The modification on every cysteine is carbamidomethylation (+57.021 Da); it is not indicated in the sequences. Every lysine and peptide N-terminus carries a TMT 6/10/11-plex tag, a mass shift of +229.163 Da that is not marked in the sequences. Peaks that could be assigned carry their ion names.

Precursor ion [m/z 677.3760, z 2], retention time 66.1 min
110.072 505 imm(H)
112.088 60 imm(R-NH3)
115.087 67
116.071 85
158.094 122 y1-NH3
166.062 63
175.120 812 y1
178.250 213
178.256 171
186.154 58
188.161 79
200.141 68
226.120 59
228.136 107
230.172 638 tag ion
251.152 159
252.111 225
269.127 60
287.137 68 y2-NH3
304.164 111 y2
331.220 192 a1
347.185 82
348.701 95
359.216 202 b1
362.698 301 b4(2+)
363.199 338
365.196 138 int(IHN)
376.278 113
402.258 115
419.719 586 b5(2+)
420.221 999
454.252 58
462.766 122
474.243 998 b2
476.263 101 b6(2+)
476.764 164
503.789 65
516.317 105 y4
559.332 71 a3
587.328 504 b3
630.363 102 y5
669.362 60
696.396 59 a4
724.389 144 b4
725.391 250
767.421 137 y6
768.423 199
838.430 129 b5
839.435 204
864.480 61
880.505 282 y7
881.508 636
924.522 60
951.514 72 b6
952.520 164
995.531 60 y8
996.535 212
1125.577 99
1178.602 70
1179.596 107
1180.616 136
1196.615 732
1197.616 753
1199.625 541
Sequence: EDIHNLVER
Assignment confidence: near certain, 99%
PTMs: only the fixed ones
Chemical formula: C55[13C]4H97N16[15N]O19
Calculated monoisotopic mass: 1352.7251 Da
Intensity explained: 45%
Bond coverage: 8 of 8
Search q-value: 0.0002
From protein: DUF2281 domain-containing protein (Dhaf_3698, B8FR27)

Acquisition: The sample comes from Desulfitobacterium hafniense DCB-2. Sample conditions: strain: DCB-2; material: cells; extract: OFF-Gel peptide fraction; fraction: 02. The protein sample was treated with trypsin for digestion. Fragmentation: HCD; instrument: Orbitrap Fusion Lumos.